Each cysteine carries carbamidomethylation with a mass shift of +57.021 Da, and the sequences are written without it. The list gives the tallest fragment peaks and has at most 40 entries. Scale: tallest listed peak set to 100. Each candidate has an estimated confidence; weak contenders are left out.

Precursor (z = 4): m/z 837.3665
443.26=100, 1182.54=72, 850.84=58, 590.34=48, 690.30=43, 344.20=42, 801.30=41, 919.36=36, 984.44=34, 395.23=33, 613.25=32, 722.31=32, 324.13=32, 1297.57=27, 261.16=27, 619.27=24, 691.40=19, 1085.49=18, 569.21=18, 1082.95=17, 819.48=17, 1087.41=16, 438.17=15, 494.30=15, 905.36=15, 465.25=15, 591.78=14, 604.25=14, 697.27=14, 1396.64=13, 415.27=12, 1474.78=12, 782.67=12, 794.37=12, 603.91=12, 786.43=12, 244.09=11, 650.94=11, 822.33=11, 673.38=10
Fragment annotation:
261.16 → y2
619.27 → y5
690.30 → y6
984.44 → y8
1085.49 → y9
1182.54 → y10
591.78 → y10(2+)
1297.57 → y11
1396.64 → y12
324.13 → b3
438.17 → b4
569.21 → b5
697.27 → b6
1087.41 → b10
801.30 → b14(2+)
850.84 → b15(2+)
919.36 → b16(2+)
613.25 → b16(3+)
650.94 → b17(3+)
1082.95 → b19(2+)
722.31 → b19(3+)
244.09 → internal-EN
465.25 → internal-DVHL
Top candidate: GHENMQSSTDFHDDVHLVDPTFFANEDNK, confident, 99%
Formula: C143H204N40O52S | Calculated monoisotopic mass: 3345.4269 Da | Precursor error: +3.0 ppm | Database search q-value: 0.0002 | Residues the ladder does not order: G1-E3, S7-D10, F11-D14, N25-D27, N28-K29

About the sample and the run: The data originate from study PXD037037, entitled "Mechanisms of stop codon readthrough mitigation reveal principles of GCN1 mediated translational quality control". The study's record names Caenorhabditis elegans and Homo sapiens. Peptides were generated by digestion with trypsin. Note that the data were acquired on Q Exactive HF with HCD fragmentation.